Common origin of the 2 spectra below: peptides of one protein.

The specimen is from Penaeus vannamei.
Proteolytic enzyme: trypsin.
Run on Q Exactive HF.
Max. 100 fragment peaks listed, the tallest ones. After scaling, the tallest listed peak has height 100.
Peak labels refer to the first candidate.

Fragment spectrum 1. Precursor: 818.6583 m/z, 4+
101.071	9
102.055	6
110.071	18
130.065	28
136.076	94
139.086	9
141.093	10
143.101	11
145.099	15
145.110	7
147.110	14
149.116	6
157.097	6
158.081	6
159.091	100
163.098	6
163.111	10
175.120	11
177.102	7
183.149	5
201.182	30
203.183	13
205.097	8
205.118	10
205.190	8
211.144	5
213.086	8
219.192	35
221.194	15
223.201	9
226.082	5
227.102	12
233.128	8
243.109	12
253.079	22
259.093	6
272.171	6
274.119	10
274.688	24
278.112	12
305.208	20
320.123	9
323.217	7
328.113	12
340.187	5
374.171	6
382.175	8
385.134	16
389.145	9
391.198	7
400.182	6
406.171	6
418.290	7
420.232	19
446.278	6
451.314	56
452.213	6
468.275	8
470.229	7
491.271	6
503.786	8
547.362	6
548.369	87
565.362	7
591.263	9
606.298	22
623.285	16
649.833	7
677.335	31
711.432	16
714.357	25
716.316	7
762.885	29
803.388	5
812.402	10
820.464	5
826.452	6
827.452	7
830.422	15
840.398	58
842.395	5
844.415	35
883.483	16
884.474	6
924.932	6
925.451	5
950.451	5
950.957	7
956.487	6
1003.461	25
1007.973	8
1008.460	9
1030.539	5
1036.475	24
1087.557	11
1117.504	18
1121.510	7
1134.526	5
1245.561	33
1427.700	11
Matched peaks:
102.055  immonium E
136.076  immonium Y
274.688  y2^2
320.123  int FGD
328.113  int PDD
385.134  int PDDG
446.278  b5^2
451.314  y1
468.275  b1
503.786  b6^2
548.369  y2
649.833  b8^2
711.432  y3
714.357  b9^2
762.885  b10^2
826.452  y4
844.415  b11^2
883.483  y5
950.451  b13^2
950.957  b13^2 isotope
1007.973  b14^2
1030.539  y6
1036.475  b15^2
1087.557  y7
1427.700  b9
Interpretation: [+304.2054]-YGLRPDEYEPYPDDGLGFGDYPK[+304.2054] - 0.99

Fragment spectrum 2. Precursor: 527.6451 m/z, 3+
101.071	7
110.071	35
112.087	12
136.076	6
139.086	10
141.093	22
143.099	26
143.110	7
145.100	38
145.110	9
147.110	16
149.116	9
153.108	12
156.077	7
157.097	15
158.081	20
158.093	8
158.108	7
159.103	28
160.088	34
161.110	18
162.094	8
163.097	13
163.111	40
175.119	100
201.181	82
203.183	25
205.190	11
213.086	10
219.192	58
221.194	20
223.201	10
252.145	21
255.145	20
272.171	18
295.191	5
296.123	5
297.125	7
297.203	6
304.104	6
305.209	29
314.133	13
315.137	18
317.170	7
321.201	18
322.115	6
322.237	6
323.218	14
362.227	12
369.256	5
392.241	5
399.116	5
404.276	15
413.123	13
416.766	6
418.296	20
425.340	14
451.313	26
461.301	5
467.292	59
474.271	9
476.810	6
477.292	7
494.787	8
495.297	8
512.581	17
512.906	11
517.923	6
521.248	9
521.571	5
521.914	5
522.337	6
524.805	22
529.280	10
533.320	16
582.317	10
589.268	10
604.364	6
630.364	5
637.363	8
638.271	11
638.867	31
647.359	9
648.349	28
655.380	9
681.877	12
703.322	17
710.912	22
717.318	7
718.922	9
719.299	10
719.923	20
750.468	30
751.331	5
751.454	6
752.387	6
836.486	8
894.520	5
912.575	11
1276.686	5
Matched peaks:
101.071  immonium Q
112.087  immonium R-NH3
158.093  y1-NH3
175.119  y1
255.145  y2-NH3
272.171  y2
416.766  y4^2
418.296  b1
467.292  y5^2
524.805  y6^2
533.320  b2
582.317  y7^2
648.349  b3
655.380  b6^2
Interpretation: [+304.2054]-IDDTQK[+304.2054]PR - 0.98

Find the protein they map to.
NADH dehydrogenase (C7M84_021352, A0A423U8Q2).

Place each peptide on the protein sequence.
YGLRPDEYEPYPDDGLGFGDYPK (55-77), IDDTQKPR (117-124).

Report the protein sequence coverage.
Coverage 18% (31/176 residues).